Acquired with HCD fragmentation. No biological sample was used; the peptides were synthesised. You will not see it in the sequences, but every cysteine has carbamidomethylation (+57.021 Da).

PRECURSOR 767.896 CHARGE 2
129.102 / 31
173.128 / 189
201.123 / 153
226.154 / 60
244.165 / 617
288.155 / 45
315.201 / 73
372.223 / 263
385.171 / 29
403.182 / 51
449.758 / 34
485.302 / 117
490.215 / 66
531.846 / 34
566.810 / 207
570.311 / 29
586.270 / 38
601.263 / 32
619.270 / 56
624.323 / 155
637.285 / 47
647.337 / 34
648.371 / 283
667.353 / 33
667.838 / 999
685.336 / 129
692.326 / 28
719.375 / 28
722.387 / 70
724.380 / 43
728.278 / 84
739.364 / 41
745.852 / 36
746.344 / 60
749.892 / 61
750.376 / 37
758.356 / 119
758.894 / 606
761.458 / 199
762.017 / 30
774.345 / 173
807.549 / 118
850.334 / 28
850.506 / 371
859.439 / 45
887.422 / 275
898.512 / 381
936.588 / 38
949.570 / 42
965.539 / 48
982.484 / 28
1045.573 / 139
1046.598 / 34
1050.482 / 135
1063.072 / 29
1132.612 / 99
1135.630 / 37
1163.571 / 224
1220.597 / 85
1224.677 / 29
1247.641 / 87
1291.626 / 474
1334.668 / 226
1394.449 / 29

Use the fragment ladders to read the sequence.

The precursor ion (m/z 767.896, charge 2+) has a neutral mass of 1533.777 Da.

With water plus a proton (19.018) as the starting point, the y ladder from the C-terminus reads:
y2 244.165: +225.147 = possibly K + P (order not shown)
y3 315.201: +71.036 = A
y4 372.223: +57.022 = G
y5 485.302: +113.079 = L/I
y6 648.371: +163.069 = Y
y7 761.458: +113.087 = L/I
y8 898.512: +137.054 = H
y9 1045.573: +147.061 = F
y10 1132.612: +87.039 = S
y11 1247.641: +115.029 = D
y12 1334.668: +87.027 = S
Interval from the last y ion to the full peptide (MH+): 200.12 = possibly L/I + S, or T + V (order not shown)

b ions in order from the N-terminus, measured from a proton (1.007):
b2 201.123: +200.116 = possibly L/I + S, or T + V (order not shown)
b3 288.155: +87.032 = S
b4 403.182: +115.027 = D
b5 490.215: +87.033 = S
b6 637.285: +147.070 = F
b7 774.345: +137.060 = H
b8 887.422: +113.077 = L/I
b9 1050.482: +163.060 = Y
b10 1163.571: +113.089 = L/I
b11 1220.597: +57.026 = G
b12 1291.626: +71.029 = A
MH+ - H2O - last b ion: 225.15 = possibly K + P (order not shown)

Reading, N- to C-terminus: (200.116 Da)SDSFHLYLGA(225.147 Da) (unresolved stretches are given as masses). Read L as L or I.

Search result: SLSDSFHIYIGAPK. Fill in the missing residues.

200.116 = SL (calculated 200.116)
225.147 = PK (calculated 225.148)
Calculated mass 1533.783 Da; observed 1533.777 Da.

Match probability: 99%
Peak annotations: y12²⁺ at 667.84, y2 at 244.17, parent-H2O²⁺ at 758.89, b12 at 1291.63, y8 at 898.51, y6 at 648.37, b8 at 887.42, y4 at 372.22, y12 at 1334.67, b10 at 1163.57, y10²⁺ at 566.81, y7 at 761.46, a2 at 173.13, b7 at 774.35, y11²⁺ at 624.32, b2 at 201.12, y9 at 1045.57, b9 at 1050.48, y5 at 485.30, y10 at 1132.61, y11 at 1247.64, b11 at 1220.60, y3 at 315.20, b5 at 490.22, a7 at 746.34, y2-H2O at 226.15, b6-H2O at 619.27, b4 at 403.18, b6 at 637.29, b3 at 288.16, y13²⁺ at 724.38, y8²⁺ at 449.76, y1-H2O at 129.10, b4-H2O at 385.17